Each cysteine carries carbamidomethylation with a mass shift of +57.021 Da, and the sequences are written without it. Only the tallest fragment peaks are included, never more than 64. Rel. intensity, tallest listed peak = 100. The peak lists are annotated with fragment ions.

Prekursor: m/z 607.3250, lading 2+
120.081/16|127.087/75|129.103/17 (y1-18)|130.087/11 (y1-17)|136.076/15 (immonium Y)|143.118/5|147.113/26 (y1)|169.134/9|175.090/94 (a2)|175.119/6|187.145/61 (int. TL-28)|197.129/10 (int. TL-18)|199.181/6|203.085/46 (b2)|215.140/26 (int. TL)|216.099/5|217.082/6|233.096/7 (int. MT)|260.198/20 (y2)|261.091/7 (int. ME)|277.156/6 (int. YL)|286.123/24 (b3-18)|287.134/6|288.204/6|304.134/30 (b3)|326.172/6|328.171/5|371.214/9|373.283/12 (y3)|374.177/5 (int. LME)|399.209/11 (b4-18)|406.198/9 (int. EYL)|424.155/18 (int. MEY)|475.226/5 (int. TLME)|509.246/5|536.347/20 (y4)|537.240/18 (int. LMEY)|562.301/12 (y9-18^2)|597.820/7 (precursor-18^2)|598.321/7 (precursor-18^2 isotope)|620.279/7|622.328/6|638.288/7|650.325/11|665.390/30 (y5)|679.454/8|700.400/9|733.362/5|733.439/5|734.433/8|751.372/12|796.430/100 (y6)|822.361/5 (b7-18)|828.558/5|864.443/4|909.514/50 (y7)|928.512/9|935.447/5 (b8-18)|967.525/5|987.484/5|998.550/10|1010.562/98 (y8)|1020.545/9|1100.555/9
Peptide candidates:
1. AMTLMEYLIK via the M+1 peak: fairly confident, 90%
Neutral mass: 1212.635 Da (M+1 peak)
Order not shown by the fragments: A1-M2

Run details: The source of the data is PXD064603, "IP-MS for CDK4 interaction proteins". Species of origin: Homo sapiens. Sample details: strain: HEK-293T; material: cells; genotype: Flag empty vector; treatment: anti-Flag immunoprecipitation; time: 48 h after transfection; extract: Flag M2-agarose pull-down, SDS-PAGE. Digest: trypsin. The measurements used Orbitrap Fusion Lumos as the mass spectrometer and HCD for fragmentation.